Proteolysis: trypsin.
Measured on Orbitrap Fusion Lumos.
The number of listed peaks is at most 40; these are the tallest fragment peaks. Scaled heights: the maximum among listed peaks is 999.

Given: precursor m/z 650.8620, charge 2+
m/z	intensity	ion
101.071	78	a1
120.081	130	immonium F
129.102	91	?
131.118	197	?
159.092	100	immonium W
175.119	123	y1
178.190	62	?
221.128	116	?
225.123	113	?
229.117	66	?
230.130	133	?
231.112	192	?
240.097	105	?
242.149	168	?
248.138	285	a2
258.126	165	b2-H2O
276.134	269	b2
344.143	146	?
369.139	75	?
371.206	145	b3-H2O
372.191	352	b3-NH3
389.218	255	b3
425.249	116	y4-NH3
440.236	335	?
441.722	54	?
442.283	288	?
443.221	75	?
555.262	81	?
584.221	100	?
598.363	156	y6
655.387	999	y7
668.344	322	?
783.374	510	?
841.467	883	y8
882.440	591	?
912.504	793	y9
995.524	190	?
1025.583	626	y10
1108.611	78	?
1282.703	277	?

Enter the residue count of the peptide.
Peptide length = 12 residues.

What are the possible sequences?
1. QFLAWGGVPLGR, 0.99

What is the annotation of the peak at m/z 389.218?
mz=389.218; ion=b3; description=the first 3 residues (QFL), charge 1+

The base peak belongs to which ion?
Ion: y7. m/z: 655.387. Corresponds to the last 7 residues (GGVPLGR), charge 1+.